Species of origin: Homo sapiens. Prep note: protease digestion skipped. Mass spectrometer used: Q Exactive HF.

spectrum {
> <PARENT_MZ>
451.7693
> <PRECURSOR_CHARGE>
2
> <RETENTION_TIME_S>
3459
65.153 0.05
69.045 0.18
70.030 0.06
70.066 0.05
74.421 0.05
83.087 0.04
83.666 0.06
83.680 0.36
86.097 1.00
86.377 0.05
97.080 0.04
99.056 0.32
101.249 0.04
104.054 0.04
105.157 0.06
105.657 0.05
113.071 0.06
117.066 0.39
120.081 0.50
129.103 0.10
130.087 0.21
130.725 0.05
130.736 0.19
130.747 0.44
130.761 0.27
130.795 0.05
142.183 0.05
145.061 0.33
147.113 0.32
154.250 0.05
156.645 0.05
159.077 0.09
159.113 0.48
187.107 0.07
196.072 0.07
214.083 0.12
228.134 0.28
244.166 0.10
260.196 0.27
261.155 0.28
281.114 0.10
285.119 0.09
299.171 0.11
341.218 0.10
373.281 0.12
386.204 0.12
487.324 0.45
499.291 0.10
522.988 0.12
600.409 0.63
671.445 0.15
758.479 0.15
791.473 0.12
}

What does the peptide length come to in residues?
9 residues.

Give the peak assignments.
m/z 147.113: y1
m/z 260.196: y2
m/z 373.281: y3
m/z 487.324: y4
m/z 244.166: y4++
m/z 600.409: y5
m/z 671.445: y6
m/z 758.479: y7
m/z 145.061: b2
m/z 129.103: y1-H2O
m/z 130.087: y1-NH3
m/z 214.083: b3-H2O
m/z 285.119: b4-H2O
m/z 117.066: a2
m/z 159.077: int SA
m/z 228.134: int IN
m/z 299.171: int AIN
m/z 341.218: int INI
m/z 386.204: int SAIN
m/z 86.097: imm. L/I

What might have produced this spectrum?
GSSAINILK
Match confidence: 99%
Also possible: none found